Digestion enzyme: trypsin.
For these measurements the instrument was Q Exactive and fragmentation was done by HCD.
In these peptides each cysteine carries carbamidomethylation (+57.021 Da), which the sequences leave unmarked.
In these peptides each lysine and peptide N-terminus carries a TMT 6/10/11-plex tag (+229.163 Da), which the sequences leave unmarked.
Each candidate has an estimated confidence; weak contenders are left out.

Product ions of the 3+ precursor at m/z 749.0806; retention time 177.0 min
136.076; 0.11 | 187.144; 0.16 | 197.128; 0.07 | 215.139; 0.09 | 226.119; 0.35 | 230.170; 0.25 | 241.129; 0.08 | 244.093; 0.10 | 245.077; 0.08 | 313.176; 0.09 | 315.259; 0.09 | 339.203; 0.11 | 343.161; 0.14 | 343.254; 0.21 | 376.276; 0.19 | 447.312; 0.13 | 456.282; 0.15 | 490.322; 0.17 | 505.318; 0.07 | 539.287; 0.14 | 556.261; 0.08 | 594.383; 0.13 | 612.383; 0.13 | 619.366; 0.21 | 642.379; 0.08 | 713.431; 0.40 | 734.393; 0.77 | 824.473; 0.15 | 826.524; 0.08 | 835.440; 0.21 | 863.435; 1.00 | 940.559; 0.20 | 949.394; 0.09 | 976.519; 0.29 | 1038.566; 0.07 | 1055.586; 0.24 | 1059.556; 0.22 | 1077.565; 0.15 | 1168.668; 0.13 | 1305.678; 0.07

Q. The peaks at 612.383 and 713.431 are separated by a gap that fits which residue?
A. The gap equals 101.048 and corresponds to threonine (T), which has a residue mass of 101.048.

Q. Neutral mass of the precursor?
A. It comes to 2244.220 Da, via (m/z − 1.00728) × 3.

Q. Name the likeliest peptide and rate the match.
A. LFEDELTLDNLTRPQLV
Confidence: 99%

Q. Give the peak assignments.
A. 456.28 y4 | 612.38 y5 | 713.43 y6 | 940.56 y8 | 1055.59 y9 | 1168.67 y10 | 343.25 b1 | 490.32 b2 | 619.37 b3 | 734.39 b4 | 863.44 b5 | 976.52 b6 | 1077.57 b7 | 1305.68 b9 | 1038.57 y9-NH3 | 1059.56 b7-H2O | 315.26 a1 | 835.44 a5 | 187.14 int(LT-CO) | 197.13 int(LT-H2O) | 215.14 int(LT) | 226.12 int(PQ) | 245.08 int(ED) | 339.20 int(PQL) | 343.16 int(LDN) | 230.17 cleaved tag

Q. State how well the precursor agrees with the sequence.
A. Since the calculated m/z is 749.0808, the error works out to -0.2 ppm.

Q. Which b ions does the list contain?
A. b1, b2, b3, b4, b5, b6, b7 and b9.